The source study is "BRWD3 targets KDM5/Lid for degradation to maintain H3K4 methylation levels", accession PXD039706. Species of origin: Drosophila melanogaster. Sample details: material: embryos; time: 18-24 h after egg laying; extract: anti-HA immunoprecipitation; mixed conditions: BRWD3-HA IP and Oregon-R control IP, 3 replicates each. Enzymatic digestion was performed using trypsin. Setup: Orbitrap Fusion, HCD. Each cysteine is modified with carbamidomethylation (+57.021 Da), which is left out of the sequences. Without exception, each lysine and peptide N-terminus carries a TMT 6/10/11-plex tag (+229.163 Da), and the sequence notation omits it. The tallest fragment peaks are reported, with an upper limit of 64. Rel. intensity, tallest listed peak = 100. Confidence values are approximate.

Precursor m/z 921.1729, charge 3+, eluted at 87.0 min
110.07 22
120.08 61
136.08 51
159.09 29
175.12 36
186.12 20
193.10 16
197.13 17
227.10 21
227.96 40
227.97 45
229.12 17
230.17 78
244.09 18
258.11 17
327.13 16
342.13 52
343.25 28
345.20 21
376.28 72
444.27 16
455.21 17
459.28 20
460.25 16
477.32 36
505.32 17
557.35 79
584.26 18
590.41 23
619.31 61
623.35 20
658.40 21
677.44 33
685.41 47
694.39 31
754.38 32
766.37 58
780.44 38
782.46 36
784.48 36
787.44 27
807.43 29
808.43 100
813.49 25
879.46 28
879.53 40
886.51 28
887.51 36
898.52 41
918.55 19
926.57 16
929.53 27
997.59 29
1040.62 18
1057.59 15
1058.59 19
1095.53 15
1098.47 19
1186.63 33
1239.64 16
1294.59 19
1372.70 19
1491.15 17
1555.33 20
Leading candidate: DVLPAGFQEPEDLEITTSLTK
Confidence in the match: 99%
Not ruled out: none
Mods: only the fixed ones
Formula: C118[13C]8H203N25[15N]2O41
Calculated monoisotopic mass: 2760.4839 Da
Mass error: +4.7 ppm
Bonds covered: 12 of 20
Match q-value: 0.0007
Source protein: GH08941p (qsm, Q7K3W4)
Location: 158-178
Neutral mass: 2760.497 Da
Identified fragments: 376.28 [y1]; 477.32 [y2]; 590.41 [y3]; 677.44 [y4]; 879.53 [y6]; 345.20 [b1]; 444.27 [b2]; 557.35 [b3]; 782.46 [b6]; 929.53 [b7]; 1057.59 [b8]; 1186.63 [b9]; 342.13 [int. PED]; 455.21 [int. PEDL]; 584.26 [int. PEDLE]; 120.08 [imm(F)]; 230.17 [tag ion]; 1058.59 [b8 isotope]